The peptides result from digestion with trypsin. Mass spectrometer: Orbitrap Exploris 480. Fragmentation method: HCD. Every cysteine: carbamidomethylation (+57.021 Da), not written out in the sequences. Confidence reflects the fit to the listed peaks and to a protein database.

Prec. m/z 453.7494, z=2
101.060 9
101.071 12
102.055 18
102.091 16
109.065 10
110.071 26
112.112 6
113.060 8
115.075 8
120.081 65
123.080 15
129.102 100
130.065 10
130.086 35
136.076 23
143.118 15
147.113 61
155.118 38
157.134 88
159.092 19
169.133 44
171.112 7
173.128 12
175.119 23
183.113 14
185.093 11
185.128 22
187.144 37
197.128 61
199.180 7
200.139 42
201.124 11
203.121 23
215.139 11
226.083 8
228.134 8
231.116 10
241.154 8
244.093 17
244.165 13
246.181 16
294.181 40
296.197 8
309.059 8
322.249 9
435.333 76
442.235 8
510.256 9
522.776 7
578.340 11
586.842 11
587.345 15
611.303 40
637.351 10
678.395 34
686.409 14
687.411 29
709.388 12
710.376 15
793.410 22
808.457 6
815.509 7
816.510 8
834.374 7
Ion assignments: [(147.113, "y1 +K"), (294.181, "y2 +F"), (510.256, "y4 +TD"), (611.303, "y5 +T"), (710.376, "y6 +V"), (197.128, "b2 +(+26.02)-LG"), (296.197, "b3 +V"), (129.102, "y1-H2O"), (130.086, "y1-NH3"), (112.112, "a1"), (169.133, "a2"), (120.081, "immonium F")]
Candidate: (+26.02)-LGVTTDFK, 35%